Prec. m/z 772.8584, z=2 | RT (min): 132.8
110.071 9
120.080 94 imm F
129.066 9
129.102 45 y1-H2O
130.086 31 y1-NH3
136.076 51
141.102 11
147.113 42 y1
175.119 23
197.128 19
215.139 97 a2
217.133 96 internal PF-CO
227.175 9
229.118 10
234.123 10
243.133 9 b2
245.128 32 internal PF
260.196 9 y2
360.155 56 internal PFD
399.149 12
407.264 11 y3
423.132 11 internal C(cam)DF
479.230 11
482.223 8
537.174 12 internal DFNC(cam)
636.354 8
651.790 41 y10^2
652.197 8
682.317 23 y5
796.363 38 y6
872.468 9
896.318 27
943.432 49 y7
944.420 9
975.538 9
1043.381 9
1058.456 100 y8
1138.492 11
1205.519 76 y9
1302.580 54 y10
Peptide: EIPFDFNC(cam)DFIK
Confidence: 0.99
Alternative assignments: none close
Mods: carbamidomethylation on C8
Molecular formula: C72H101N15O21S
Calculated mass: 1543.7017 Da
Cleavages seen: 9 of 11
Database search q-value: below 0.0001
Taxon: Mytilus edulis
Neutral mass: 1543.702 Da

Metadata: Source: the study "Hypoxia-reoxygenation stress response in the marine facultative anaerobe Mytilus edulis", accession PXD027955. Organism: Mytilus edulis. Sample conditions: material: digestive gland mitochondria; extract: phosphoprotein enrichment; treatment: hypoxia-reoxygenation (10 min anoxia, 15 min reoxygenation). Protein digestion was performed with trypsin. MS instrument: Q Exactive.